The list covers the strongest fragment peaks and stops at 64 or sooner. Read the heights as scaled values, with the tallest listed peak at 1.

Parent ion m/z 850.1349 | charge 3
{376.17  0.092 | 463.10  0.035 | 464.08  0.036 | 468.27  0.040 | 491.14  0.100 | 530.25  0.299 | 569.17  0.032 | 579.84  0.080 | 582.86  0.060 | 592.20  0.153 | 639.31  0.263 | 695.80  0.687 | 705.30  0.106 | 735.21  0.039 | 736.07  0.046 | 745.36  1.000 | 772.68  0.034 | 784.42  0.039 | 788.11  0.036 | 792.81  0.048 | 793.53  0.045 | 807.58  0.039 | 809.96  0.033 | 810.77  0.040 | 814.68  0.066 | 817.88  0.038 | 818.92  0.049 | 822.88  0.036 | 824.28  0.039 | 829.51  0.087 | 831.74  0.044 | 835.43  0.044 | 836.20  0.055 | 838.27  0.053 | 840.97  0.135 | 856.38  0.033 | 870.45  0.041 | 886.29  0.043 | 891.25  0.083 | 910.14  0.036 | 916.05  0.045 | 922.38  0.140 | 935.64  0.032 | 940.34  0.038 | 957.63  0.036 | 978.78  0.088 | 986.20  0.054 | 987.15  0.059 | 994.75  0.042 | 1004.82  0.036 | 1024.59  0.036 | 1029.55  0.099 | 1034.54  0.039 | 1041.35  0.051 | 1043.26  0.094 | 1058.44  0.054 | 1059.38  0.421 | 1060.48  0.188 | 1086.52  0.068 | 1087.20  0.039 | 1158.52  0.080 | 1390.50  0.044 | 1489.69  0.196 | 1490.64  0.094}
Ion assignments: y1 (376.17), y2 (491.14), y3 (592.20), y4 (705.30), y5 (891.25), y7 (1059.38), y7++ (530.25), y8 (1158.52), y8++ (579.84), b9++ (639.31), b10 (1390.50), b10++ (695.80), b11 (1489.69), b11++ (745.36), b13++ (829.51), b14++ (922.38), b15++ (978.78), b16++ (1029.55), y7 13C (1060.48), b11 13C (1490.64)
Matches: {"(+229.16)-LC(+57.02)GSYPQELIVPAWITDK(+229.16)": "firm"}
Calculated monoisotopic mass: 2547.3813 Da
Bonds covered: 8 of 17
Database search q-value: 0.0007
Species: Mus musculus
Measured neutral mass: 2547.383 Da

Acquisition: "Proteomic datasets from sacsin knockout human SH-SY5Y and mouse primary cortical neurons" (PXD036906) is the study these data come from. Origin (species): Mus musculus. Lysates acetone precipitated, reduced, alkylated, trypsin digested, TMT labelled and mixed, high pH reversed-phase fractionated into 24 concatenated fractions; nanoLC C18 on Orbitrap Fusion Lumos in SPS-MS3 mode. Peptides were produced with trypsin as the protease. Precursor fragmentation: CID. The fragment scans are low resolution (about ±0.5 m/z).